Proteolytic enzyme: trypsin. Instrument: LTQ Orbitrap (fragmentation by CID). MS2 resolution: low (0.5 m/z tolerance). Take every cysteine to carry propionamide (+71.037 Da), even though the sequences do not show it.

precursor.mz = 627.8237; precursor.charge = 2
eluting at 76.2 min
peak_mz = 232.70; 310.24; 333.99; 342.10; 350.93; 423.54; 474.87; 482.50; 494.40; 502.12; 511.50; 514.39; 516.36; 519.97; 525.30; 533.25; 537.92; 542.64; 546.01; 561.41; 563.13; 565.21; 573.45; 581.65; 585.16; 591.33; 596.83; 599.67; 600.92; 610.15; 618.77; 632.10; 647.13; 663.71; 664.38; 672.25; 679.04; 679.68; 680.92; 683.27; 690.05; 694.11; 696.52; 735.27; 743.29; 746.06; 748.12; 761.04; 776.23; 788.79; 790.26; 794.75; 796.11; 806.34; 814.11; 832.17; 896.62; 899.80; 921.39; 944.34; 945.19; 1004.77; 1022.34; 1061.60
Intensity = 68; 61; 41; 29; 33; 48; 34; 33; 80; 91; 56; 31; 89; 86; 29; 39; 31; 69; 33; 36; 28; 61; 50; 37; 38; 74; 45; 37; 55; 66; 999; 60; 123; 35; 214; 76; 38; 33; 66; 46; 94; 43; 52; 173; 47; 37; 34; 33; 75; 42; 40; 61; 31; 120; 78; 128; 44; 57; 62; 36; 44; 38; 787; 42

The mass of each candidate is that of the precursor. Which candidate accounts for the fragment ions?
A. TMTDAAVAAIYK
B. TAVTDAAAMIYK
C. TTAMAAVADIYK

A.

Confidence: very high
Assigned peaks:
310.24: y2
565.21: y5
664.38: y6
735.27: y7
806.34: y8
921.39: y9
1022.34: y10
333.99: b3
519.97: b5
690.05: b7
832.17: b9
647.13: y6-NH3
502.12: b5-H2O
672.25: b7-H2O
743.29: b8-H2O
618.77: parent-H2O^2